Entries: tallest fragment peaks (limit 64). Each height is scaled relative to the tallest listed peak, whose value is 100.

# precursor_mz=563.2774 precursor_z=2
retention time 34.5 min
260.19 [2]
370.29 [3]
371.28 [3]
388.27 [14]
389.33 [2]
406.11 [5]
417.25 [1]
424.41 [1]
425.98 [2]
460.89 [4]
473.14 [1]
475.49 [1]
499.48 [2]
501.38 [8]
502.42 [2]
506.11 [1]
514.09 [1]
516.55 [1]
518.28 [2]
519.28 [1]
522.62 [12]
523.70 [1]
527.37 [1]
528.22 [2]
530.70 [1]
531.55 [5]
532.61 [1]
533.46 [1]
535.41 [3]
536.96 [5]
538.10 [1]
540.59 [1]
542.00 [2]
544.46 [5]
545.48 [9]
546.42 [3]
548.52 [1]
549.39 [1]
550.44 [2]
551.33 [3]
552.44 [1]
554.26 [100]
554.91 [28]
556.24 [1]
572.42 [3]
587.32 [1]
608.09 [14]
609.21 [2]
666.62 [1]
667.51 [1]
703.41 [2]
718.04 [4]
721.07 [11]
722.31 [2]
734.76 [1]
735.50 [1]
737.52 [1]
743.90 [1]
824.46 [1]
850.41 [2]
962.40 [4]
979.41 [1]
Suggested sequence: QM[+15.9949]M[+15.9949]MAIQIK (confidence 95%)
Chemical formula: C46H84N12O14S3
Calculated mass: 1124.5392 Da
Precursor error: +0.9 ppm
Matched intensity: 54%
Bonds covered: 6 of 8
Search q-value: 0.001
Neutral mass: 1124.540 Da
Order not fixed by the main ion series: Q1-M2, I8-K9
Identified fragments: 260.19 -> y2, 370.29 -> y3-H2O, 388.27 -> y3, 389.33 -> y3 M+1, 406.11 -> b3-NH3, 425.98 -> y7++, 501.38 -> y4, 502.42 -> y4 M+1, 554.26 -> prec-H2O++, 572.42 -> y5, 608.09 -> b5-NH3, 609.21 -> b5-NH3 M+1, 703.41 -> y6, 850.41 -> y7, 962.40 -> b8-NH3

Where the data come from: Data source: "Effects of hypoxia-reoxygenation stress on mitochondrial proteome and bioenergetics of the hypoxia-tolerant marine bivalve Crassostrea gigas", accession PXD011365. The specimen is from Magallana gigas. Protease: trypsin. How were the ions fragmented? By CID. Expect fragment mass errors of up to 0.5 m/z.